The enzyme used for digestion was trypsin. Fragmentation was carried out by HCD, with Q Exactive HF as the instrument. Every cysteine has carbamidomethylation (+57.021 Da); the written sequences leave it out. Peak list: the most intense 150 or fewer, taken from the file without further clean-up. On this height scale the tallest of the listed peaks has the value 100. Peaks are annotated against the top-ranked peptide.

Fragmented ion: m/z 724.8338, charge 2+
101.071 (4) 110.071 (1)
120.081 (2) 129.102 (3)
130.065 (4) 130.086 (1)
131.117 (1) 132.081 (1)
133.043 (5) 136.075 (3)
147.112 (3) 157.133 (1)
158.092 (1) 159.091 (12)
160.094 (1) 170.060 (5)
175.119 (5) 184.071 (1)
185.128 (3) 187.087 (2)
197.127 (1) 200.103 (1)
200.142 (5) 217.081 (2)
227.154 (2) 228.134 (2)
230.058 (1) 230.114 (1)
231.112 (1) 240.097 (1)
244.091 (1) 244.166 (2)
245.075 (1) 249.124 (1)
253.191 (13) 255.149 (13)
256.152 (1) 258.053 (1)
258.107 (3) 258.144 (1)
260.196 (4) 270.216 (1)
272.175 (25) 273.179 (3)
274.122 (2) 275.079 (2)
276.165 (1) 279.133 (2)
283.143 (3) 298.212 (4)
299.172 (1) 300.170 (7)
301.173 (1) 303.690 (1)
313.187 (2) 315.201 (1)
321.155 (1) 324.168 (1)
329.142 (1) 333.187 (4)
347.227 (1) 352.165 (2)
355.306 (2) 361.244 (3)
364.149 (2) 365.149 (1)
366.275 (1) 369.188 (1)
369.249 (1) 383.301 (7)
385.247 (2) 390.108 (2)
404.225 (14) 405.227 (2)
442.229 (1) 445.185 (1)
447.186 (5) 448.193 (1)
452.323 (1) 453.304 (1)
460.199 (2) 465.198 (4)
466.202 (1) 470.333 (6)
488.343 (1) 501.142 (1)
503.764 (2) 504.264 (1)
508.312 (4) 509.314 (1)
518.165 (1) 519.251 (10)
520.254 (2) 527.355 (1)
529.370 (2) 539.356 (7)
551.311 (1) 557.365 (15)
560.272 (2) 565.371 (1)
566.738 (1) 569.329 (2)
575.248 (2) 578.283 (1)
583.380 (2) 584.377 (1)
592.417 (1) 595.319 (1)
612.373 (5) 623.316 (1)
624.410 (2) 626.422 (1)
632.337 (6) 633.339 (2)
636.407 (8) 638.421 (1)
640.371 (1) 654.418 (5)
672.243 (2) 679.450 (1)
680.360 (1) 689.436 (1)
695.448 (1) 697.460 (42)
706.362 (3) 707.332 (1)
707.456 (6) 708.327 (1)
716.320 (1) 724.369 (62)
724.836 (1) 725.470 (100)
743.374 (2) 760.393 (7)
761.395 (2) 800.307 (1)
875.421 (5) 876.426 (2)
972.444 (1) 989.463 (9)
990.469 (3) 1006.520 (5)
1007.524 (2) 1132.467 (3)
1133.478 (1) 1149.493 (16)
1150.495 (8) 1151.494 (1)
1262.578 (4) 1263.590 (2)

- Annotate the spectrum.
  - y1, 175.119
- y2, 276.165
- y3, 333.187
- y4, 404.225
- y5, 519.251
- y6, 632.337
- y7, 760.393
- y8, 875.421
- y9, 989.463
- y10, 1149.493
- y10^2+, 575.248
- y11, 1262.578
- b2, 300.170
- b3, 460.199
- y1-NH3, 158.092
- y7-NH3, 743.374
- y9-NH3, 972.444
- y10-NH3, 1132.467
- y10-NH3^2+, 566.738
- b5-NH3, 672.243
- b6-NH3, 800.307
- a2, 272.175
- p-NH3^2+, 716.320
- p^2+, 724.836
- int AGT, 230.114
- int DAG, 244.091
- int CND, 390.108
- int CNDQ, 518.165
- immonium Q, 101.071
- immonium C(cam), 133.043
- immonium W, 159.091
- immonium W isotope, 160.094
- a2 isotope, 273.179
- b2 isotope, 301.173
- y4 isotope, 405.227
- y5 isotope, 520.254
- y6 isotope, 633.339
- y7 isotope, 761.395
- y8 isotope, 876.426
- y9 isotope, 990.469
- y10-NH3 isotope, 1133.478
- y10 isotope, 1150.495
- y10 2nd isotope, 1151.494
- y11 isotope, 1263.590

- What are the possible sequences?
  WLCNDQIDAGTR [99%]

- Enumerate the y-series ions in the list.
  y1, y2, y3, y4, y5, y6, y7, y8, y9, y10 and y11.

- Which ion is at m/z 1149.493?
  The peak at m/z 1149.493 is assigned to y10, which represents the last 10 residues (CNDQIDAGTR), charge 1+.

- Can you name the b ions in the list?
  b2 and b3.

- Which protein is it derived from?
  Protein unc-45 homolog A (UNC45A, Q9H3U1), residues 533 to 544.